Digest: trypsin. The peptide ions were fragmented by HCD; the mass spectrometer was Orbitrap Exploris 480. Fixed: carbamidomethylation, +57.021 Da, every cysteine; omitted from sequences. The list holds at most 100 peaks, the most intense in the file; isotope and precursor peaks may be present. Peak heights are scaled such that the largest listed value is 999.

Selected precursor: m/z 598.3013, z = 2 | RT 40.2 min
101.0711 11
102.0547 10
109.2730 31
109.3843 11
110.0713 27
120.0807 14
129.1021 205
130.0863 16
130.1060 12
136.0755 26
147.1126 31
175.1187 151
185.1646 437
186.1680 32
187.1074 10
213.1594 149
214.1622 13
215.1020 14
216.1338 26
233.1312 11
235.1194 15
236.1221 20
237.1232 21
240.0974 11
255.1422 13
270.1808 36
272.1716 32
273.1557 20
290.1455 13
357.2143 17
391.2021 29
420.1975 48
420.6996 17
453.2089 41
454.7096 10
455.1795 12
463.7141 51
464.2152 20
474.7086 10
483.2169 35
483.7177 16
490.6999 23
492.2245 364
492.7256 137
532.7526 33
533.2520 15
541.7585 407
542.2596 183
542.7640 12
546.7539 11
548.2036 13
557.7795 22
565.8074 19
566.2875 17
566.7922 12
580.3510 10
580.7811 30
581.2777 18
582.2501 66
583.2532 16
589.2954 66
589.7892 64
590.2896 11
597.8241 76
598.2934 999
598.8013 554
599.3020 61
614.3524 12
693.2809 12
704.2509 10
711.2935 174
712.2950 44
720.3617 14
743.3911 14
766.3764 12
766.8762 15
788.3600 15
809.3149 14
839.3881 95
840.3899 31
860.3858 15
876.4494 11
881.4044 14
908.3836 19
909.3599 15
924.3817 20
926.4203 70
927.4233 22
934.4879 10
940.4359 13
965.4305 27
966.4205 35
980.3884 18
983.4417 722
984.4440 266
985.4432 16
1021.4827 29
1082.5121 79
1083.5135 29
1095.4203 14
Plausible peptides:
#1 IVGSKEEYDR (confidence 0.99)
Mods: none; Chemical formula: C51H82N14O19; Monoisotopic mass: 1194.5881 Da; Precursor error: -0.0 ppm; Matched intensity: 61%; Bonds covered: 9 of 9; Observed mass: 1194.588 Da; Peptide ends: one end was not made by the enzyme; Residues whose order the peaks leave open: none
Explained peaks: 102.05 immonium E | 136.08 immonium Y | 175.12 y1 | 185.16 a2 | 186.17 a2+i | 213.16 b2 | 214.16 b2+i | 216.13 internal SK | 270.18 b3 | 273.16 internal GSK | 290.15 y2 | 357.21 b4 | 420.20 y6²⁺ | 420.70 y6²⁺+i | 453.21 y3 | 454.71 y7-H2O²⁺ | 463.71 y7²⁺ | 464.22 y7²⁺+i | 483.22 y8-H2O²⁺ | 483.72 y8-H2O²⁺+i | 492.22 y8²⁺ | 492.73 y8²⁺+i | 532.75 y9-H2O²⁺ | 533.25 y9-H2O²⁺+i | 541.76 y9²⁺ | 542.26 y9²⁺+i | 542.76 y9²⁺+2i | 582.25 y4 | 583.25 y4+i | 589.30 precursor-H2O²⁺ | 589.79 precursor-NH3²⁺ | 590.29 precursor-NH3²⁺+i | 614.35 b6 | 693.28 y5-H2O | 711.29 y5 | 712.30 y5+i | 743.39 b7 | 839.39 y6 | 840.39 y6+i | 926.42 y7 | 927.42 y7+i | 965.43 y8-H2O | 966.42 y8-NH3 | 983.44 y8 | 984.44 y8+i | 985.44 y8+2i | 1021.48 b9 | 1082.51 y9 | 1083.51 y9+i